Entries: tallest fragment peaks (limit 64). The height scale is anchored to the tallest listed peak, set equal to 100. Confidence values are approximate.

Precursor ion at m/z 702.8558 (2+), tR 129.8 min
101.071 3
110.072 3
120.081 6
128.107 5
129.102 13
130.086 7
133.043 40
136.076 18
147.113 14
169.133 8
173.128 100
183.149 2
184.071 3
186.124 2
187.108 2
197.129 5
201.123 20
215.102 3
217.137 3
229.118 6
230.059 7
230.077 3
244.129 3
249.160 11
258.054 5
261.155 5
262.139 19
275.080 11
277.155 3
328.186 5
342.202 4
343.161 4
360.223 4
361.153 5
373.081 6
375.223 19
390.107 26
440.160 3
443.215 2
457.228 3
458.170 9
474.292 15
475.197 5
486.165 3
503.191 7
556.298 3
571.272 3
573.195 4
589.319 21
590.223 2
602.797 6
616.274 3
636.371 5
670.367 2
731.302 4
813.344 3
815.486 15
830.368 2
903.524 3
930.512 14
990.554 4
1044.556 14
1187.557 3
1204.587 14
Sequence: SIC(+57.02)NDILDVLDK
Reliability: 0.99
Alternatives: none
Modified residues: carbamidomethylation on C3; Organism: Dicentrarchus labrax; Measured neutral mass: 1403.697 Da
Fragment assignments: y1 = 147.113, y2 = 262.139, y3 = 375.223, y4 = 474.292, y5 = 589.319, y7 = 815.486, y8 = 930.512, y9 = 1044.556, y10 = 1204.587, y10++ = 602.797, b2 = 201.123, b3 = 361.153, b4 = 475.197, b5 = 590.223, y1-H2O = 129.102, y1-NH3 = 130.086, y2-H2O = 244.129, y10-NH3 = 1187.557, b4-NH3 = 458.170, b5-NH3 = 573.195, a2 = 173.128, int(DV-CO) = 187.108, int(DV) = 215.102, int(DI) = 229.118, int(ND) = 230.077, int(C(+57.02)N) = 275.080, int(LDV) = 328.186, int(DIL) = 342.202, int(NDI) = 343.161, int(C(+57.02)ND) = 390.107, int(DVLD) = 443.215, int(DILD) = 457.228, int(IC(+57.02)ND) = 503.191, Imm-C(cam) = 133.043

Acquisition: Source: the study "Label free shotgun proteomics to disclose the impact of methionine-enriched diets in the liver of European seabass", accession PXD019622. Sampled organism(s): Dicentrarchus labrax. European seabass juveniles were fed plant-based diets with four dietary methionine levels (0.77%, 1%, 1.36% and 1.66% w/w; 1% is the reference diet) for 85 days in triplicate tanks. Liver proteomes of three fish per tank (nine per diet) were compared by label-free shotgun proteomics to assess the hepatic response to methionine supplementation. Sample conditions: material: liver; time: 85 days of feeding. Enzymatic digestion was performed using trypsin. Source instrument: Q Exactive.